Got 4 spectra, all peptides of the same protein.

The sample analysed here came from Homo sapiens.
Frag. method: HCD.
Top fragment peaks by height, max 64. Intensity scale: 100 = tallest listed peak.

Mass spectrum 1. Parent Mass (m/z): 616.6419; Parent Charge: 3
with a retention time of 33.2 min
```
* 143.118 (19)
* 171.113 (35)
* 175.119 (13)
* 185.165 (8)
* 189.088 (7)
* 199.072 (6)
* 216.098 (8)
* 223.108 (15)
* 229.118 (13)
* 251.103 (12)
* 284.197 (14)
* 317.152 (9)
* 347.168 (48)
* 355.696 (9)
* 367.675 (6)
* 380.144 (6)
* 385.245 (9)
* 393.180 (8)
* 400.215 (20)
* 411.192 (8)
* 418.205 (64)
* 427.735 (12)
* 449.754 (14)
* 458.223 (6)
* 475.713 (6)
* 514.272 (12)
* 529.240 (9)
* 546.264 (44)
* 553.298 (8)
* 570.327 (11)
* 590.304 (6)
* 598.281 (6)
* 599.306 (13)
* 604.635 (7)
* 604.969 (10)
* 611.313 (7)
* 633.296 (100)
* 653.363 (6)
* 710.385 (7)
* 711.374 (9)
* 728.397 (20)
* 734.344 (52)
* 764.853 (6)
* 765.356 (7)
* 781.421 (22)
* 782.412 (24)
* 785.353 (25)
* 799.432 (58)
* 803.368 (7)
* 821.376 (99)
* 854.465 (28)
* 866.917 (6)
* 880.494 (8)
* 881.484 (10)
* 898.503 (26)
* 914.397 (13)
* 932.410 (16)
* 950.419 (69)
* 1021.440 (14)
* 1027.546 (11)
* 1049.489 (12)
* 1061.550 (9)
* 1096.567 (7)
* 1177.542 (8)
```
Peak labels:
y6	633.296
y8	821.376
y9	950.419
y4	418.205
b9	799.432
y7	734.344
y3	347.168
y5	546.264
b2	171.113
b10	898.503
b9-NH3	782.412
b9-H2O	781.421
b8	728.397
a2	143.118
y9-H2O	932.410
b3	284.197
y1	175.119
VE internal	229.118
y10	1049.489
b6	570.327
b11	1027.546
b4	385.245
y6(2+)	317.152
y5-NH3	529.240
b8-NH3	711.374
y8(2+)	411.192
TN internal	216.098
b6-NH3	553.298
b10-H2O	880.494
y12	1177.542
b8-H2O	710.385
ST internal	189.088
b12-H2O	1096.567
y8-H2O	803.368
y7(2+)	367.675
y9(2+)	475.713
b7-H2O	653.363
Candidate: VALTNATGAVESTSQAGDR
Certainty: secure

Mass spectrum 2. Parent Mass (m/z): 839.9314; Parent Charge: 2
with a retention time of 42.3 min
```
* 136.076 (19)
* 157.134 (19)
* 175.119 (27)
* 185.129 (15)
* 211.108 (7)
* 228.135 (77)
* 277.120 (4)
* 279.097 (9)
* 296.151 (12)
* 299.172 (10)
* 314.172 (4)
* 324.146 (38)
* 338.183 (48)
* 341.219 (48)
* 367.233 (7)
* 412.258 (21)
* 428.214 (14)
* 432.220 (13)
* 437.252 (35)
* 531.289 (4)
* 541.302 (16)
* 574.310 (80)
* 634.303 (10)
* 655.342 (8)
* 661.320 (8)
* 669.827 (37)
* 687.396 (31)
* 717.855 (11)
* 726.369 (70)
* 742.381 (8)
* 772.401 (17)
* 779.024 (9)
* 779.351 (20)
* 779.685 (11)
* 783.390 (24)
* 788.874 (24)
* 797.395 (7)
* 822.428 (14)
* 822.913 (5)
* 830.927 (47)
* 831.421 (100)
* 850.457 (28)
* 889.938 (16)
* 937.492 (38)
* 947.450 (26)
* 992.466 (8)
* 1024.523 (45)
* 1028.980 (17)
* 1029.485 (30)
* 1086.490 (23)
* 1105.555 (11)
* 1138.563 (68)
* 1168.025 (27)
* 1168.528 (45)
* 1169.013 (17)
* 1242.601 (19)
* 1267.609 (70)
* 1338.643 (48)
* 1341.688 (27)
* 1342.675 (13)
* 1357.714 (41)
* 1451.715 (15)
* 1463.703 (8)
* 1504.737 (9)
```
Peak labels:
parent-NH3(2+)	831.421
y4	574.310
b2	228.135
y10	1267.609
y12(2+)	726.369
y9	1138.563
y11	1338.643
b3	341.219
y2	338.183
parent-H2O(2+)	830.927
y8	1024.523
y7	937.492
y11(2+)	669.827
y3	437.252
y5	687.396
y6	850.457
y1	175.119
b12	1341.688
y13(2+)	783.390
b4	412.258
LA-CO internal	157.134
imm. Y	136.076
b5	541.302
LA internal	185.129
NLAE internal	428.214
b10	1105.555
y12-NH3(2+)	717.855
y10(2+)	634.303
NLA internal	299.172
b13	1504.737
b6	655.342
b9	992.466
b7	742.381
b2-NH3	211.108
LAE internal	314.172
Candidate: LNLAENSSYIHVYR
Certainty: secure

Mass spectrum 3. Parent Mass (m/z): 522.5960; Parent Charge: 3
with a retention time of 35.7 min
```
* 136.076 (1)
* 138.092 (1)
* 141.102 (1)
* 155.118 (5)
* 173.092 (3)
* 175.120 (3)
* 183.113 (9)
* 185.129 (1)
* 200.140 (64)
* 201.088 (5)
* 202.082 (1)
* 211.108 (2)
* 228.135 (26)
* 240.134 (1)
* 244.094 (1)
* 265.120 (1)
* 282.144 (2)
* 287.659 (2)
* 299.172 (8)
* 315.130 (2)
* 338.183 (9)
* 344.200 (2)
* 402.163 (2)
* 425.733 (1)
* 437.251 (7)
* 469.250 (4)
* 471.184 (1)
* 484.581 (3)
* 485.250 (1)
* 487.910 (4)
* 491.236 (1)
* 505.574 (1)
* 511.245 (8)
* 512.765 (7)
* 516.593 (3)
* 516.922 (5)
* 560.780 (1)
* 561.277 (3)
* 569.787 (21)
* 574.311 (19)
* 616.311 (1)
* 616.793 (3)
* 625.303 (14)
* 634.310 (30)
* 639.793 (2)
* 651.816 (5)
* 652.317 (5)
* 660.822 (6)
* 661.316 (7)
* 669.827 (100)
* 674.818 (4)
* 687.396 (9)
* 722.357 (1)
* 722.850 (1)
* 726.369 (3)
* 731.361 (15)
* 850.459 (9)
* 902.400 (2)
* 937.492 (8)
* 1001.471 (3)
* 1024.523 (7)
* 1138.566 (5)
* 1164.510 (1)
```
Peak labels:
y11(2+)	669.827
a2	200.140
y10(2+)	634.310
b2	228.135
y9(2+)	569.787
y4	574.311
y10-H2O(2+)	625.303
y6	850.459
y5	687.396
y2	338.183
y7	937.492
b3	299.172
y8(2+)	512.765
y3	437.251
y8	1024.523
y11-NH3(2+)	661.316
y11-H2O(2+)	660.822
parent-NH3(3+)	516.922
y9	1138.566
AE internal	201.088
y7(2+)	469.250
AE-CO internal	173.092
y12(3+)	484.581
y12(2+)	726.369
y1	175.120
y9-NH3(2+)	561.277
parent-H2O(3+)	516.593
AEN internal	315.130
y4(2+)	287.659
b3-NH3	282.144
b2-NH3	211.108
y5(2+)	344.200
AENS internal	402.163
NS internal	202.082
imm. Y	136.076
LA internal	185.129
y6(2+)	425.733
y9-H2O(2+)	560.780
EN internal	244.094
Candidate: NLAENSSYIHVYR
Certainty: secure

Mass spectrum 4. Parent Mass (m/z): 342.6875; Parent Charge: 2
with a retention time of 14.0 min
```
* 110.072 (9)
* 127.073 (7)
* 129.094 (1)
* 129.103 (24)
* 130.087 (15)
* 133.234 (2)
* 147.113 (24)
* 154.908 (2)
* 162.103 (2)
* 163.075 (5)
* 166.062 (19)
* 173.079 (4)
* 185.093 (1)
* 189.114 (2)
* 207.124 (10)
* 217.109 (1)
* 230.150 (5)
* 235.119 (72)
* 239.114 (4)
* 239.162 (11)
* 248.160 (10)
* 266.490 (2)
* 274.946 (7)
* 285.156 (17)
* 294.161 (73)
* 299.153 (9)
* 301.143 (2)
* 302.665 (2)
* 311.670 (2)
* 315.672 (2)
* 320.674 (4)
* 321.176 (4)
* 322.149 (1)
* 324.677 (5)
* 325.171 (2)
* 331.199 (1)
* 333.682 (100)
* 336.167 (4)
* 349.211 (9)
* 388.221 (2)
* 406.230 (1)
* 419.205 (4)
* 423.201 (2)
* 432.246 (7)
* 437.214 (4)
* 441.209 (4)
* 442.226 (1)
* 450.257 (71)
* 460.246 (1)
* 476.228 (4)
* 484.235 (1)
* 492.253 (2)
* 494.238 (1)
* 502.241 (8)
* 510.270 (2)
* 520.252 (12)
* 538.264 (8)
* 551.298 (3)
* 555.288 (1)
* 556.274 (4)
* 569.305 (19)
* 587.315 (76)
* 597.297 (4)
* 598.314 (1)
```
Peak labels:
parent-H2O(2+)	333.682
y5	587.315
y5(2+)	294.161
b2	235.119
y4	450.257
y1-H2O	129.103
y1	147.113
y5-H2O	569.305
y5-H2O(2+)	285.156
y1-NH3	130.087
b5-H2O	520.252
a2	207.124
y2	248.160
y3	349.211
imm. H	110.072
b5	538.264
y4-H2O	432.246
y2-H2O	230.150
b3	336.167
b4	437.214
HT internal	239.114
HTTT internal	441.209
b4-H2O	419.205
a5	510.270
b2-H2O	217.109
y3-H2O	331.199
Candidate: PHTTTK
Certainty: secure

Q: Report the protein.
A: Protein kinase C and casein kinase substrate in neurons protein 1 (PACSIN1, Q9BY11).

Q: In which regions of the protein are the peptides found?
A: LNLAENSSYIHVYR (256-269), NLAENSSYIHVYR (257-269), PHTTTK (310-315), VALTNATGAVESTSQAGDR (326-344).

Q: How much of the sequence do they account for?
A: Covered residues: 39/444 (9%).